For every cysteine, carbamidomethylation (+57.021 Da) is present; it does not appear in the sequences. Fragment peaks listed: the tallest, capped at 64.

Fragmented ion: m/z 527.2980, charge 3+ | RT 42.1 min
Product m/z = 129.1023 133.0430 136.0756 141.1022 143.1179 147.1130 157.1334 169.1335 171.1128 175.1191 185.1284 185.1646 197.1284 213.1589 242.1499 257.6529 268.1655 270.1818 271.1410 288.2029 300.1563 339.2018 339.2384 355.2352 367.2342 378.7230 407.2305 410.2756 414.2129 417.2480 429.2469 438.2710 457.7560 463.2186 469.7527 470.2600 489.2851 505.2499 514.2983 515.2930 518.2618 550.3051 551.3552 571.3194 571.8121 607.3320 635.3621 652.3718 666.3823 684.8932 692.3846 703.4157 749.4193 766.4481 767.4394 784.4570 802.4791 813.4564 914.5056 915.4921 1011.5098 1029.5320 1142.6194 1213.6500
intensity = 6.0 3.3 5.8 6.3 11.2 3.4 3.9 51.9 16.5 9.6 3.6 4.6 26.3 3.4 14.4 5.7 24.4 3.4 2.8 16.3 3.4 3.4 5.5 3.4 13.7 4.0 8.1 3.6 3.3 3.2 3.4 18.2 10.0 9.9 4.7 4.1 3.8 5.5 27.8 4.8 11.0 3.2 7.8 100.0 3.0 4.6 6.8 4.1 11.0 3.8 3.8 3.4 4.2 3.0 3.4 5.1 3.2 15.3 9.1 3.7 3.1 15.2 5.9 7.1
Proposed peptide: PVAVALDTK(+114.04)GPEIR
Estimated confidence: 0.99
Modifications: a diglycine remnant of ubiquitin on K9 | Error: -0.5 ppm | Share of listed intensity explained: 78% | Taxon: Homo sapiens | Residues the ladder does not order: P1-V2
Fragment annotation: y5 at 571.3194, a2 at 169.1335, y4 at 514.2983, b2 at 197.1284, b3 at 268.1655, b5 at 438.2710, int VA at 171.1128, y2 at 288.2029, y6 at 813.4564, y8 at 1029.5320, int AVA at 242.1499, b4 at 367.2342, int VA-28 at 143.1179, b7 at 666.3823, y7(2+) at 457.7560, y1 at 175.1191, y7 at 914.5056, y6(2+) at 407.2305, b6 at 551.3552, y10 at 1213.6500, y9 at 1142.6194, y4(2+) at 257.6529, a4 at 339.2384, y4 M+1 at 515.2930, y10(2+) at 607.3320, b8-18 at 749.4193, int AL-28 at 157.1334, y12(2+) at 692.3846, int AL at 185.1284, a5 at 410.2756, int ALD at 300.1563, int VAV at 270.1818, int AVAL at 355.2352, y3 at 417.2480, y9(2+) at 571.8121

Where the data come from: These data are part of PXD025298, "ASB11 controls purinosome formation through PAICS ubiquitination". Origin (species): Homo sapiens. Digestion of the proteins employed trypsin. Fragmentation used: HCD.